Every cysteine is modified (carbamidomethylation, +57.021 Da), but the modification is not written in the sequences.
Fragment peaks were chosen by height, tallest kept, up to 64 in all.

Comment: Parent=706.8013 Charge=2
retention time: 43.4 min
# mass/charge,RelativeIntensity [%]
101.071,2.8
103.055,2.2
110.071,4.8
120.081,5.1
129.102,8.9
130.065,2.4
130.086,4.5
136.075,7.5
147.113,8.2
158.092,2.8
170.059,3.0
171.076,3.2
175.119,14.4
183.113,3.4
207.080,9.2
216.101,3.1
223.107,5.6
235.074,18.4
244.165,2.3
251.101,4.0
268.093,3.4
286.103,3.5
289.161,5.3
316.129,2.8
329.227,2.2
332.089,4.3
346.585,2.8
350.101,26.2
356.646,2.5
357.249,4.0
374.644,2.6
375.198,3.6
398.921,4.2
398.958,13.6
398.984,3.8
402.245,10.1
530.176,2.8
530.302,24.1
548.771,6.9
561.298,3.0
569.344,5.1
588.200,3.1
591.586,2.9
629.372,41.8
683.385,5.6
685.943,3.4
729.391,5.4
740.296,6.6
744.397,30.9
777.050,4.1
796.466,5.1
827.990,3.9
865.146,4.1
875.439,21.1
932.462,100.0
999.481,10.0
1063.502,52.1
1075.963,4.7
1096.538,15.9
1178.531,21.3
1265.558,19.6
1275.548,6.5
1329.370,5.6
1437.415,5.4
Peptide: M[Oxidation]SDMGMDVQINR - near certain, 99%
Molecular formula: C54H93N17O21S3 | Calculated mass: 1411.5894 Da | Explained intensity: 65% | Backbone bonds with an ion: 11 of 11 | Precursor neutral mass: 1411.588 Da | Stretches of unproven order: none
Fragment assignments: 101.071 (Q immonium), 158.092 (y1-NH3), 171.076 (b2-CH4SO), 175.119 (y1), 207.080 (a2), 235.074 (b2), 286.103 (b3-CH4SO), 289.161 (y2), 332.089 (b3-H2O), 350.101 (b3), 402.245 (y3), 530.302 (y4), 629.372 (y5), 744.397 (y6), 875.439 (y7), 932.462 (y8), 1063.502 (y9), 1178.531 (y10), 1265.558 (y11)

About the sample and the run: Organism of origin: Schistosoma mansoni. Proteins were subjected to digestion with trypsin. The instrument used was Q Exactive HF.